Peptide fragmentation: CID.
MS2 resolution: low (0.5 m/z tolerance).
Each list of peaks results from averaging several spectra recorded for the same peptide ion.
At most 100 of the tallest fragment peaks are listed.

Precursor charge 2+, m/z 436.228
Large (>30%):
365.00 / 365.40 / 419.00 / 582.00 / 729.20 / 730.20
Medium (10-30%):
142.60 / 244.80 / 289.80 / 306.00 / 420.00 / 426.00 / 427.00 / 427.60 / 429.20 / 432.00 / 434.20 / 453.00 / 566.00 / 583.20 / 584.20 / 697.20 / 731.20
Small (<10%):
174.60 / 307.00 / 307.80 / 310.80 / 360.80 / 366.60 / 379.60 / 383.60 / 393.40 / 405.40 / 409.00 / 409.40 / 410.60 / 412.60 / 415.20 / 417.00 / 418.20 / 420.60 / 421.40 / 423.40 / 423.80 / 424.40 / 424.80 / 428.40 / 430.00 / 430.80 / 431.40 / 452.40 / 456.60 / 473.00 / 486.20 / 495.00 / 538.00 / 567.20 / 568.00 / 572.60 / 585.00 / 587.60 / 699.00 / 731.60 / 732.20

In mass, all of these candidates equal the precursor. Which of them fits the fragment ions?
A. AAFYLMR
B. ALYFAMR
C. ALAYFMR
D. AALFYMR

Answer: A
Count the b and y ions that match: 10 for A, 4 for B, 5 for C and 6 for D.

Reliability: probable, 90%
Assignments:
289.80  b3
306.00  y2
365.00  y5++
419.00  y3
420.00  y3 13C
427.00  parent-H2O++
453.00  b4
566.00  b5
582.00  y4
697.20  b6
729.20  y5